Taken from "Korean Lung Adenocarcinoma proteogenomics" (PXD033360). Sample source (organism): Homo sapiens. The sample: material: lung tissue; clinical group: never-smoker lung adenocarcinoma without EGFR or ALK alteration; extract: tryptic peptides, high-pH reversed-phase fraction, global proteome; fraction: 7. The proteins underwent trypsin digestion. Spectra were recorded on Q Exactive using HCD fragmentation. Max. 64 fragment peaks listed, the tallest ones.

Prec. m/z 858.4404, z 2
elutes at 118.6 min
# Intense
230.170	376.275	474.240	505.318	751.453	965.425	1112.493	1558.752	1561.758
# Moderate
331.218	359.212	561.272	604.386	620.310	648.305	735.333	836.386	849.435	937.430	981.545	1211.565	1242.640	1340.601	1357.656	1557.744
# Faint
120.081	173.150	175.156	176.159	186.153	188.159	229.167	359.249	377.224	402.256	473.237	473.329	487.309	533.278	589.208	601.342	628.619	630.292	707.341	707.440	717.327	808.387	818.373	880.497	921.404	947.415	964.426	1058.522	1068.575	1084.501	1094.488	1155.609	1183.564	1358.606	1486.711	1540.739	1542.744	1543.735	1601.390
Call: [TMT6plex]-EDSSSTEFVEK[TMT6plex]
P(correct): 99%
Alternative assignments: none close
Formula: C68[13C]8H120N14[15N]2O28
Explained intensity: 81%
Cleavages seen: 10 of 10
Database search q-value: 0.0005
Source protein: Sorting nexin-2 (SNX2, O60749)
Residues: 224-234
Protein's organism: Homo sapiens
Observed mass: 1714.866 Da
Residues the ladder does not order: none
Peak identities: 120.08: immonium F | 230.17: intact tag | 331.22: a_1 | 359.21: b_1 | 359.25: y_1-NH3 | 376.28: y_1 | 474.24: b_2 | 487.31: y_2-H2O | 505.32: y_2 | 533.28: a_3 | 561.27: b_3 | 604.39: y_3 | 620.31: a_4 | 630.29: b_4-H2O | 648.31: b_4 | 707.34: a_5 | 717.33: b_5-H2O | 735.33: b_5 | 751.45: y_4 | 808.39: a_6 | 818.37: b_6-H2O | 836.39: b_6 | 849.44: parent-H2O²⁺ | 880.50: y_5 | 937.43: a_7 | 947.42: b_7-H2O | 965.43: b_7 | 981.55: y_6 | 1068.58: y_7 | 1084.50: a_8 | 1094.49: b_8-H2O | 1112.49: b_8 | 1155.61: y_8 | 1183.56: a_9 | 1211.57: b_9 | 1242.64: y_9 | 1340.60: b_10 | 1357.66: y_10